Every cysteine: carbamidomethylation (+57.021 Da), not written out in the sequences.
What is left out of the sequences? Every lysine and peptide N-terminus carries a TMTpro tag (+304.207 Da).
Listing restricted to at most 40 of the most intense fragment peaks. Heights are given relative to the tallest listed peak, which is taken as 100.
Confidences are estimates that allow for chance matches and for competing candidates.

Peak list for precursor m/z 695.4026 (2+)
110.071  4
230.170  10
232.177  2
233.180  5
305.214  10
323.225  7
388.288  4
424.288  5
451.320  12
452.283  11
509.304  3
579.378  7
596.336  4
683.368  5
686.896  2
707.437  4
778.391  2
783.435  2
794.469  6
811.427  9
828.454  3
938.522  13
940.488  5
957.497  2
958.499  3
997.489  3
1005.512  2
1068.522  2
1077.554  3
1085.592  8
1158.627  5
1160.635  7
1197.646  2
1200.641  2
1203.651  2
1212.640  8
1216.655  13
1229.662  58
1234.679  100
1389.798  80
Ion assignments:
ion	m/z
y1	451.32
y2	579.38
y3	707.44
y4	794.47
y6	938.52
b1	452.28
b2	509.30
b3	596.34
b4	683.37
b5	811.43
a1	424.29
a5	783.44
precursor	1389.80
whole tag	305.21
Top candidate: FGSSQQK - almost certain
Theoretical neutral mass: 1388.7909 Da
Precursor error: -0.2 ppm
Cleavages seen: 6 of 6
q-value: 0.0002
From protein: Short-chain specific acyl-CoA dehydrogenase, mitochondrial (Acads, P15651)
Protein positions: 130-136
Species: Rattus norvegicus
Observed mass: 1388.791 Da

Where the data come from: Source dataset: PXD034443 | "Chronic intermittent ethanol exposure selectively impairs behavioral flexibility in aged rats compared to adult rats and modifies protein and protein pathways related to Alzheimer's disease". Sample: Rattus norvegicus. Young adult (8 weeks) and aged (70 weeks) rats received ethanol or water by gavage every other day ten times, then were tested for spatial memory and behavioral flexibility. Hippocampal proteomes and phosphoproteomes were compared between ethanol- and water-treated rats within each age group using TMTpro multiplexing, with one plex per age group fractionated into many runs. Experimental condition: material: hippocampus; time: young adult (8 weeks old at start); tmt mix: ethanol gavage and water gavage rats; fraction: 12. Digested with trypsin. The spectra were recorded on Q Exactive HF.